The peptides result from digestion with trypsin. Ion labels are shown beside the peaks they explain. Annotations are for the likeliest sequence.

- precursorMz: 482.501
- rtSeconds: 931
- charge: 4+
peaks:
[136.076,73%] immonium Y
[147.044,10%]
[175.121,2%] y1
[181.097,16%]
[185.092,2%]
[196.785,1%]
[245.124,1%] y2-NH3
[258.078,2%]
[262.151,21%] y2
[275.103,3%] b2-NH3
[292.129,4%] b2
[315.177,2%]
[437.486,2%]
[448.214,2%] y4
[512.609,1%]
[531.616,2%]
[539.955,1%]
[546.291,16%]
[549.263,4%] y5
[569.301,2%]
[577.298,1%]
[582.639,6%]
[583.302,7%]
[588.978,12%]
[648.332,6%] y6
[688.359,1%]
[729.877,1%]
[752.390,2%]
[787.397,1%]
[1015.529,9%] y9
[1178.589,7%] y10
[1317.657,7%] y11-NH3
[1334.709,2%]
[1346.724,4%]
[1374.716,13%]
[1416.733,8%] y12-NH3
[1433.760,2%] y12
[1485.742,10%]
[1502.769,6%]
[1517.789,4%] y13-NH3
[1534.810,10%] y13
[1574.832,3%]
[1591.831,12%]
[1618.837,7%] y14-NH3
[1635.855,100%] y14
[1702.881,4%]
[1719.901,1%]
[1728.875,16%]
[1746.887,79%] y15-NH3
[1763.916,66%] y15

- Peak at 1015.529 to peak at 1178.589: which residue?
  The gap is 163.060, which matches tyrosine (Y), residue mass 163.063.

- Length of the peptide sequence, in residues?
  A total of 16 residues.

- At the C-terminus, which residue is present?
  Arginine, i.e. R.

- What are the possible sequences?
  YQTTVRYPNRVTGESR (0.99)